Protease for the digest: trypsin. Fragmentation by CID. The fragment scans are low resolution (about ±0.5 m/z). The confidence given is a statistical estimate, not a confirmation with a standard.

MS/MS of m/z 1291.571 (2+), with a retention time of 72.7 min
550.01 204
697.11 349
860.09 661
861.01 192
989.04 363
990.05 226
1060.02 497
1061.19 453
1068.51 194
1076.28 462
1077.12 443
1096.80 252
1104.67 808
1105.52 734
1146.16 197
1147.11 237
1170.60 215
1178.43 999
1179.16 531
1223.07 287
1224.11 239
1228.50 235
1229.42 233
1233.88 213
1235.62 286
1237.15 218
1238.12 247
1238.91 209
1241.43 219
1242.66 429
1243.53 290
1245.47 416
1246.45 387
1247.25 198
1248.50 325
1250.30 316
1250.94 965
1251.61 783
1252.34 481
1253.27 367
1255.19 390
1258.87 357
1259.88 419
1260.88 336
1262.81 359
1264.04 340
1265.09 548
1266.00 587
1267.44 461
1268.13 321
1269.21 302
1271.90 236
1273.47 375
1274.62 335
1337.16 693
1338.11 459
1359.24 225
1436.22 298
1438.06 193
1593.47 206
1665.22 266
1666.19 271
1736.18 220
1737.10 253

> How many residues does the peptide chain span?
Number of residues: 22.

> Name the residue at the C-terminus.
Lysine, written K.

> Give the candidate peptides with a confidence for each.
ILFGPSC(+57.02)AANDVNYAEYFNEC(+57.02)K (confident, 99%)

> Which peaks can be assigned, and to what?
550.01  y4
697.11  y5
860.09  y6
861.01  y6 M+1
989.04  y7
990.05  y7 M+1
1060.02  y8
1076.28  y18^2
1104.67  y19^2
1146.16  b11
1178.43  y20^2
1223.07  y9
1224.11  y9 M+1
1245.47  b12
1246.45  b12 M+1
1337.16  y10
1338.11  y10 M+1
1359.24  b13
1436.22  y11
1593.47  b15
1665.22  y13
1666.19  y13 M+1